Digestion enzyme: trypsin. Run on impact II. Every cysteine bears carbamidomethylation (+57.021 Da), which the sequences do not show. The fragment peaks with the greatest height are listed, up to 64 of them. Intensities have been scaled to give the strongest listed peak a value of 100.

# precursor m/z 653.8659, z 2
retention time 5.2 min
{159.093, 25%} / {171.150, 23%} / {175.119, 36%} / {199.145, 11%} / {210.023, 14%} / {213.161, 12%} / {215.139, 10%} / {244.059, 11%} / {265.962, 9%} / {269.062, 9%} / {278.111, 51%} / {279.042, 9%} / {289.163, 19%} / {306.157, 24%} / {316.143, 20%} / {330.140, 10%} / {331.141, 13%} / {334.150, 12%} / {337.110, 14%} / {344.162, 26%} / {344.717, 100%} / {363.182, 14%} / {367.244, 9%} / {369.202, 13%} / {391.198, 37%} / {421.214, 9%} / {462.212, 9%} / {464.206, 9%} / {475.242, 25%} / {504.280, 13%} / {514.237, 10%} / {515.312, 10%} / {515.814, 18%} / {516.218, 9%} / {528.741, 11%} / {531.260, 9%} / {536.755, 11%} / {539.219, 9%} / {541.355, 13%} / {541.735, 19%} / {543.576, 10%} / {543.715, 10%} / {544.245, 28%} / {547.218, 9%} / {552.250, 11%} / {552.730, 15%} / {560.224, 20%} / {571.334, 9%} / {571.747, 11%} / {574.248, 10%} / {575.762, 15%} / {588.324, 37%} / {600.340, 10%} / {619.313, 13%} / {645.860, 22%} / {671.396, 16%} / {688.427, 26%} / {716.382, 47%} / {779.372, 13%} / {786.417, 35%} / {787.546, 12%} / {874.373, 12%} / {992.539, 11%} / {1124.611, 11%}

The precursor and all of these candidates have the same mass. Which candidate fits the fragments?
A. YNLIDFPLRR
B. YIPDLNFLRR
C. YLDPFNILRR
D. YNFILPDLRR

Best fit: A

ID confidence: 98%
Labelled peaks: 175.12: y1, 541.36: y4, 688.43: y5, 344.72: y5++, 515.31: y8++, 278.11: b2, 391.20: b3, 504.28: b4, 619.31: b5, 671.40: y5-NH3, 786.42: y6-NH3, 367.24: internal PLR